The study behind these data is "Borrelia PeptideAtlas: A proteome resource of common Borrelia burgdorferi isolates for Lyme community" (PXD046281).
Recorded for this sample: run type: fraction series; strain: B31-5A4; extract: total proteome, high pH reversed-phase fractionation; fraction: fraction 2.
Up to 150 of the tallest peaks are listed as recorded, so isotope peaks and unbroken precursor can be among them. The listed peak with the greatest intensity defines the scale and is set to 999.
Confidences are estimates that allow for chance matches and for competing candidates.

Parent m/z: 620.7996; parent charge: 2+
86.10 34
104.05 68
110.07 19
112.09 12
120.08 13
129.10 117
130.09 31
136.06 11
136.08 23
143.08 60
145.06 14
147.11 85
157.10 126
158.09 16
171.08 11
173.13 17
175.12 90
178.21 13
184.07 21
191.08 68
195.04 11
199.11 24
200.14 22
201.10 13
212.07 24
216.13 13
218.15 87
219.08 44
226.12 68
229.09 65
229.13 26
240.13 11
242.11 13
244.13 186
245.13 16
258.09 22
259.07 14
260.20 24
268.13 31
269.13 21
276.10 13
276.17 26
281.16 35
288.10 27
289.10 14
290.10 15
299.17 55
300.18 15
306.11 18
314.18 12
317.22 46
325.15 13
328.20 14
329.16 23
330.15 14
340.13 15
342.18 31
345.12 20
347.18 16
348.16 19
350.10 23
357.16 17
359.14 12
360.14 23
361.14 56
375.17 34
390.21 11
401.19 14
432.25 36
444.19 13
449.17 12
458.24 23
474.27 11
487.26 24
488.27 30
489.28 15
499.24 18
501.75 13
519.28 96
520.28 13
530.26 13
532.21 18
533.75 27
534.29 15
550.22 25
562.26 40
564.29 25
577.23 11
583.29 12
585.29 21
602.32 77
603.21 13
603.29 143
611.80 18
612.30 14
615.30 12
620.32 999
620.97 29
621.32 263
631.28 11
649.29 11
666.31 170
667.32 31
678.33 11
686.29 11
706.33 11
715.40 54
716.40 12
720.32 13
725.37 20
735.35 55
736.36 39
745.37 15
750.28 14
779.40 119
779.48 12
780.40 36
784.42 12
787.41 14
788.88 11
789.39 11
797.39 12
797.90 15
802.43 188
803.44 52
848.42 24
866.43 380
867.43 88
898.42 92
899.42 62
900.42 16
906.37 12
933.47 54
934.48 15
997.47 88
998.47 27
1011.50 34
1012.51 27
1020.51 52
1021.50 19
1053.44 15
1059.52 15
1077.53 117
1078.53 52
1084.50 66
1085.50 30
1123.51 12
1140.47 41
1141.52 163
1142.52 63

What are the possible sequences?
VGSMSLM(+15.99)SDVAK
Assignment confidence: near certain
Next best: n/a

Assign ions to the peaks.
immonium L/I at 86.10, immonium M at 104.05, a(2) at 129.10, y(1)-NH3 at 130.09, int(GS) at 145.06, y(1) at 147.11, b(2) at 157.10, int(SM-CO) at 191.08, y(2)-H2O at 200.14, a(3) at 216.13, y(2) at 218.15, int(SM) at 219.08, b(3)-H2O at 226.12, b(3) at 244.13, b(3) 13C at 245.13, int(GSM-H2O) at 258.09, int(GSM) at 276.10, int(SMS-H2O) at 288.10, int(SMS) at 306.11, y(3) at 317.22, y(6)-NH3²⁺ at 325.15, int(SLM(+15.99)-H2O) at 330.15, a(4) at 347.18, int(SLM(+15.99)) at 348.16, int(M(+15.99)SD) at 350.10, b(4)-H2O at 357.16, b(4) at 375.17, y(7)²⁺ at 390.21, b(5)-H2O at 444.19, int(M(+15.99)SDV) at 449.17, y(9)²⁺ at 499.24, y(5) at 519.28, y(5) 13C at 520.28, y(10)-H2O²⁺ at 533.75, y(11)-H2O²⁺ at 562.26, y(6)-CH4SO at 602.32, precursor-H2O²⁺ at 611.80, precursor-H2O²⁺ 13C at 612.30, y(6)-NH3 at 649.29, y(6) at 666.31, y(6) 13C at 667.32, y(7)-CH4SO at 715.40, y(7)-CH4SO 13C at 716.40, b(8)-CH4SO at 745.37, y(7) at 779.40, y(7) 13C at 780.40, y(8)-CH4SO at 802.43, y(8)-CH4SO 13C at 803.44, y(8)-H2O at 848.42, y(8) at 866.43, y(8) 13C at 867.43, b(9)-H2O at 906.37, y(9)-CH4SO at 933.47, y(9)-CH4SO 13C at 934.48, y(9) at 997.47, y(9) 13C at 998.47, y(10)-CH4SO at 1020.51, y(10)-CH4SO 13C at 1021.50, y(11)-CH4SO at 1077.53, y(11)-CH4SO 13C at 1078.53, y(10) at 1084.50, y(10) 13C at 1085.50, y(11)-H2O at 1123.51, y(11) at 1141.52, y(11) 13C at 1142.52

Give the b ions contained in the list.
b2, b3 and b4.

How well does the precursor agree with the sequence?
The error is +0.6 ppm, given a calculated m/z of 620.7992.

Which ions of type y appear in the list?
y1, y2, y3, y5, y6, y7, y8, y9, y10 and y11.

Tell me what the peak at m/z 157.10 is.
The ion b(2) accounts for m/z 157.10: the first 2 residues (VG), charge 1+.